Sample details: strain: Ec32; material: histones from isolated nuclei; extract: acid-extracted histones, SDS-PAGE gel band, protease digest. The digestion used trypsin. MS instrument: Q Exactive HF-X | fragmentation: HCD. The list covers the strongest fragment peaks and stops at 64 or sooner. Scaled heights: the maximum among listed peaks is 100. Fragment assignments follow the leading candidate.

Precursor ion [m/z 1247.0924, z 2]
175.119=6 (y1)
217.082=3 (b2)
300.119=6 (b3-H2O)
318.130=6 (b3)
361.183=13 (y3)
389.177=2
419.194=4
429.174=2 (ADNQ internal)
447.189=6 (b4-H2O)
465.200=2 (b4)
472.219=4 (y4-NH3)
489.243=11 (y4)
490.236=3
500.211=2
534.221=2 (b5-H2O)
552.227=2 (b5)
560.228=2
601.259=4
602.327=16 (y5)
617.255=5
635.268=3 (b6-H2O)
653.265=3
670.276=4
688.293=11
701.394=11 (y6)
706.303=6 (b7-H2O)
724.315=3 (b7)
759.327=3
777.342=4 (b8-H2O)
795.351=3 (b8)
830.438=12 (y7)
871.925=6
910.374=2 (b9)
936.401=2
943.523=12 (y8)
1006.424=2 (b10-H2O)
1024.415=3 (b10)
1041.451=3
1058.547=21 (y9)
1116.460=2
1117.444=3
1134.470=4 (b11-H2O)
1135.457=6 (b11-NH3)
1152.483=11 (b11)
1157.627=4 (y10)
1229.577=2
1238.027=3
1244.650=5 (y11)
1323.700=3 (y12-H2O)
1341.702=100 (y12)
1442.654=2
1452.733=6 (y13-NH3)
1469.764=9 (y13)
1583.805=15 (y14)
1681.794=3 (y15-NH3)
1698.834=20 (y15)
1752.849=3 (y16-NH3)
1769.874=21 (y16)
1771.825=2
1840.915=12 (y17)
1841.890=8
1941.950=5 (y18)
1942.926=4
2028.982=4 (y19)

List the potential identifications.
SETFSTAADNQPSVDIEVLQGER
Conf.: firm

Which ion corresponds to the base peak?
Assignment for m/z 1341.702: y12, i.e. the last 12 residues (PSVDIEVLQGER), charge 1+.

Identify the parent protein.
Chaperone protein DnaK (dnaK, D1J774), residues 422 to 444.

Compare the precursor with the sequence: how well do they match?
Expected m/z 1247.0906; deviation +1.4 ppm.

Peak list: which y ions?
y1, y3, y4, y5, y6, y7, y8, y9, y10, y11, y12, y13, y14, y15, y16, y17, y18 and y19.